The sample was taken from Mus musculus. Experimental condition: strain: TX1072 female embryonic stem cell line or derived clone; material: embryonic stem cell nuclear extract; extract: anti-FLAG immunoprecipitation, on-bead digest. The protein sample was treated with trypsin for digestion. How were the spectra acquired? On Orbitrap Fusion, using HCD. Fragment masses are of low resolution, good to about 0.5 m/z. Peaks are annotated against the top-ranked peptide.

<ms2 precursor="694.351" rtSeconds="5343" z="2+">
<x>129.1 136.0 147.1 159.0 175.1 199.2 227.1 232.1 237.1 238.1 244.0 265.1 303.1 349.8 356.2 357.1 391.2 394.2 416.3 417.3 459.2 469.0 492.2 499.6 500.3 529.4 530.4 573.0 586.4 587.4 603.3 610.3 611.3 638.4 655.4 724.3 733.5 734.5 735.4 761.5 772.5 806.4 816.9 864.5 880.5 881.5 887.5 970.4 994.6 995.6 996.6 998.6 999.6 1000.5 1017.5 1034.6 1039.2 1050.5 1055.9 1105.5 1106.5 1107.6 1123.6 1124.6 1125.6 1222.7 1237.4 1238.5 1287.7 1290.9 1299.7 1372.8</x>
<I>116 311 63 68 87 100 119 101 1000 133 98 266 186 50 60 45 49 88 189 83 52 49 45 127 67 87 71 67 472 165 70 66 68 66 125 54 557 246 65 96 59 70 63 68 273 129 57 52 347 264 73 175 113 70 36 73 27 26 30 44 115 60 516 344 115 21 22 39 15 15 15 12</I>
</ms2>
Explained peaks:
ion	m/z
y1	175.1
y2	232.1
y3	303.1
y4	416.3
y5	529.4
y6	586.4
y7	733.5
y8	880.5
y9	994.6
y10	1123.6
b2	265.1
b3	394.2
b5	655.4
y10-H2O	1105.5
y10-NH3	1106.5
a2	237.1
imm Y	136.0
y6 M+1	587.4
y7 M+1	734.5
y8 M+1	881.5
y9 M+1	995.6
y10-NH3 M+1	1107.6
y10 M+1	1124.6
Suggested sequence: TYENFFGLLAGR
Estimated confidence: 0.99
Matched intensity: 65% | Bond coverage: 10 of 11 | Measured neutral mass: 1386.687 Da | Order taken from the database: T1-Y2